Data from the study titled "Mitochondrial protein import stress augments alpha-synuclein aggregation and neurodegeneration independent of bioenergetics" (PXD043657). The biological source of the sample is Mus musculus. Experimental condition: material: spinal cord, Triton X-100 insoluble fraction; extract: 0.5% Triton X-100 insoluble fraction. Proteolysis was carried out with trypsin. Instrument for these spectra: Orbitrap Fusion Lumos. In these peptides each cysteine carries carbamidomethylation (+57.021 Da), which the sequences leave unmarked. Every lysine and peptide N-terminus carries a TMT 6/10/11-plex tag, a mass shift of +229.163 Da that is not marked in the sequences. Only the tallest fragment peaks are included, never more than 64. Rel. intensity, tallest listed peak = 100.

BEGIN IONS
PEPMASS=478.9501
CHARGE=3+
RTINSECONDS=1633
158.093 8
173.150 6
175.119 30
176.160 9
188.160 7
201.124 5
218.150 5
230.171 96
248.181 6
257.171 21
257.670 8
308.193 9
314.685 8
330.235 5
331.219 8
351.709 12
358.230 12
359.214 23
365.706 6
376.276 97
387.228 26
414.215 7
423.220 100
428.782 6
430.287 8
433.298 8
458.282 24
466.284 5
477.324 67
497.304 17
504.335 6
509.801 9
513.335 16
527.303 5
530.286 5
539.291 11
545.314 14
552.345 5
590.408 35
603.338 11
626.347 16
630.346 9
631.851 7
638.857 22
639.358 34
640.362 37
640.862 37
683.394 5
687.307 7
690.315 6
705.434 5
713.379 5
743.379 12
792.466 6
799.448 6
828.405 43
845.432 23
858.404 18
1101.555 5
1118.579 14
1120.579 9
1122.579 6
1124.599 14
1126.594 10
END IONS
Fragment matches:
376.28: y1
477.32: y2
590.41: y3
705.43: y4
792.47: y5
358.23: b1
257.67: b2(2+)
365.71: b4(2+)
845.43: b5
423.22: b5(2+)
530.29: b7(2+)
497.30: b2-NH3
626.35: b3-NH3
713.38: b4-NH3
828.41: b5-NH3
414.22: b5-H2O(2+)
330.24: a1
230.17: intact tag
Candidate: QRESDITK
Confidence: 99%
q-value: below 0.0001; Source protein: T-complex protein 1 subunit alpha (Tcp1, P11983); Organism: Mus musculus